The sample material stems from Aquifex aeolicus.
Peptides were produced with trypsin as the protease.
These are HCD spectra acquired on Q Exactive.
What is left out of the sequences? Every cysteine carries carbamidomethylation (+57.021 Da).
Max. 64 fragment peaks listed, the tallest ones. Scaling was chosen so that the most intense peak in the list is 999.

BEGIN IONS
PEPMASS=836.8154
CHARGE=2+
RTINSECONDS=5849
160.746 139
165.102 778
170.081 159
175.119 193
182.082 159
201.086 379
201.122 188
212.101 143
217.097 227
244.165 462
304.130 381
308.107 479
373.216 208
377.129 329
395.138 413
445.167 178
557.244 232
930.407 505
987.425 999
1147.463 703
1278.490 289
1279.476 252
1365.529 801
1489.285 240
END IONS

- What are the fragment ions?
  557.24 y4+ | 930.41 y7+ +PEF | 987.43 y8+ +G | 1147.46 y9+ +C | 1278.49 y10+ +M | 1365.53 y11+ +S | 308.11 b2+ +FC | 395.14 b3+ +S | 377.13 b3-H2O+

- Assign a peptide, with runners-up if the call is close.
  FCSMCGPEFCSYK
Probability correct: 99%

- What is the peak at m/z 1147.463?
  Ion: y9+. m/z: 1147.463. Corresponds to the last 9 residues (CGPEFCSYK), charge 1+.

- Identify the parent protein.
  Phosphomethylpyrimidine synthase (thiC, O67259), residues 422 to 434.

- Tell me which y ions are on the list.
  y4, y7, y8, y9, y10 and y11.